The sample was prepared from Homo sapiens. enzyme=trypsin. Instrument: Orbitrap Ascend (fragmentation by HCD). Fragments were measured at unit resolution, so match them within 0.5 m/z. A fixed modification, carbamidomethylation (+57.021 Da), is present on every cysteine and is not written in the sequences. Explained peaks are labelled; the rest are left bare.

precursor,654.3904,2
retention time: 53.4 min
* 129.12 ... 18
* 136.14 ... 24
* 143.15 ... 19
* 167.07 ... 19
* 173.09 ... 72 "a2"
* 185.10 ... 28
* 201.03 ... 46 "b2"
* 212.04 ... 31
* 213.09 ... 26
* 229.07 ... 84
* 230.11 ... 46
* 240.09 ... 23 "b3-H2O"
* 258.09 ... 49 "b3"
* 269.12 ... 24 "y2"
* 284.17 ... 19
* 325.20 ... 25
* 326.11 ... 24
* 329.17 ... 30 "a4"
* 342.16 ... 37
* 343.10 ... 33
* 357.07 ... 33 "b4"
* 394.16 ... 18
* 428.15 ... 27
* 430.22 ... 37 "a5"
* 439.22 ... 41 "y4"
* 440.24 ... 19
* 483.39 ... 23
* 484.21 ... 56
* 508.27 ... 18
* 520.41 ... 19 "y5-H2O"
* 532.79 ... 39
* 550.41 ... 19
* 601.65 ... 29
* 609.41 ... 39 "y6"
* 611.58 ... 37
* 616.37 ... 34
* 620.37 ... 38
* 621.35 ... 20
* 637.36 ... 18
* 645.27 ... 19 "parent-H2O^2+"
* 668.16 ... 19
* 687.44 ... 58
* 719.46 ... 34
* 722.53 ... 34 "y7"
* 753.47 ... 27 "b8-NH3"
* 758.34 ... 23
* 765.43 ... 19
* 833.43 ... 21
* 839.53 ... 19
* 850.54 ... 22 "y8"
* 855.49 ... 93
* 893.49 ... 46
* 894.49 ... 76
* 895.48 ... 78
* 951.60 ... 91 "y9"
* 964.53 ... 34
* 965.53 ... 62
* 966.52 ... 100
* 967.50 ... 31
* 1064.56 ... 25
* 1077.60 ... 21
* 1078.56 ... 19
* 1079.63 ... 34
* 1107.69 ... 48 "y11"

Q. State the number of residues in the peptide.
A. Length: 13 residues.

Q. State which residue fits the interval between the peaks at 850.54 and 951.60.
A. Peak-to-peak difference 101.06; matches threonine (T), residue mass 101.05.

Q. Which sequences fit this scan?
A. SLGVTQLAVAVNK(+8) 0.99

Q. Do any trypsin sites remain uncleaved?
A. No missed cleavages.

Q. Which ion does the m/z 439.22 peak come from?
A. m/z 439.22 is due to y4, that is, the last 4 residues (AVNK), charge 1+.

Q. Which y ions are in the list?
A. y2, y4, y6, y7, y8, y9 and y11.

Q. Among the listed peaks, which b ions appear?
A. b2, b3 and b4.